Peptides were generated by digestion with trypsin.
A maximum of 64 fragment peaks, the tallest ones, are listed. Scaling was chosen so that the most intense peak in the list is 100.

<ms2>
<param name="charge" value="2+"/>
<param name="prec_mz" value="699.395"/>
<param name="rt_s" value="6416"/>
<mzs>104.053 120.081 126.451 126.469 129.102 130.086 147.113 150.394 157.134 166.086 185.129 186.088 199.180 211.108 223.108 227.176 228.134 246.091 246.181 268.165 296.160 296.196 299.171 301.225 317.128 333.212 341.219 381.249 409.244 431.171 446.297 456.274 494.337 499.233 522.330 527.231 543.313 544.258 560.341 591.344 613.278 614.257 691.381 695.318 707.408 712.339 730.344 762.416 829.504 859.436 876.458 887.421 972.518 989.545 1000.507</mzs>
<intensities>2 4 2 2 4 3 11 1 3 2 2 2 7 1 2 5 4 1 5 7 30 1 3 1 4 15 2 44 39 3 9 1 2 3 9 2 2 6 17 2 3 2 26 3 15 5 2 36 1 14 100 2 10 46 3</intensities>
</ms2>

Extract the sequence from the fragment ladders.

Precursor: m/z 699.395; charge: 2+; neutral mass: 1396.775 Da.

With water plus a proton (19.018) as the starting point, the y ladder from the C-terminus reads:
y1 147.113: +128.095 = K
y2 246.181: +99.068 = V
y3 333.212: +87.031 = S
y4 446.297: +113.085 = L/I
y5 560.341: +114.044 = N
y6 691.381: +131.040 = M
y7 762.416: +71.035 = A
y8 876.458: +114.042 = N
y9 989.545: +113.087 = L/I
Taking the last y ion from MH+ leaves 408.24 = an unresolved gap

From the N-terminus, the b series, with one proton (1.007) as its origin:
b? 296.160: +295.153 = an unresolved gap
b? 409.244: +113.084 = L/I
b? 522.330: +113.086 = L/I
b? 707.408: +185.078 = a gap that may be A + N, or G + Q (this step gives no order)

These singly charged ions give only part of the sequence: [gap 295.153]LLNAMNLSVK. L stands for leucine or isoleucine, which have the same mass.

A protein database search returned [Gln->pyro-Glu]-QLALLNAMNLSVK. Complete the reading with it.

295.153 = [Gln->pyro-Glu]-QLA (calculated 295.153)
Calculated mass 1396.775 Da; observed 1396.775 Da.

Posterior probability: 99%
Interpreted peaks: [(104.053, "imm M"), (129.102, "y1-H2O"), (130.086, "y1-NH3"), (147.113, "y1"), (157.134, "int(LA-CO)"), (185.129, "int(LA)"), (186.088, "int(NA)"), (199.180, "int(LL-CO)"), (227.176, "int(LL)"), (228.134, "int(LN)"), (246.091, "int(MN)"), (246.181, "y2"), (268.165, "a3"), (296.160, "b3"), (299.171, "int(LNA)"), (317.128, "int(NAM)"), (333.212, "y3"), (341.219, "int(LLN)"), (381.249, "a4"), (409.244, "b4"), (431.171, "int(NAMN)"), (446.297, "y4"), (494.337, "a5"), (522.330, "b5"), (543.313, "y5-NH3"), (560.341, "y5"), (691.381, "y6"), (707.408, "b7"), (762.416, "y7"), (859.436, "y8-NH3"), (876.458, "y8"), (972.518, "y9-NH3"), (989.545, "y9")]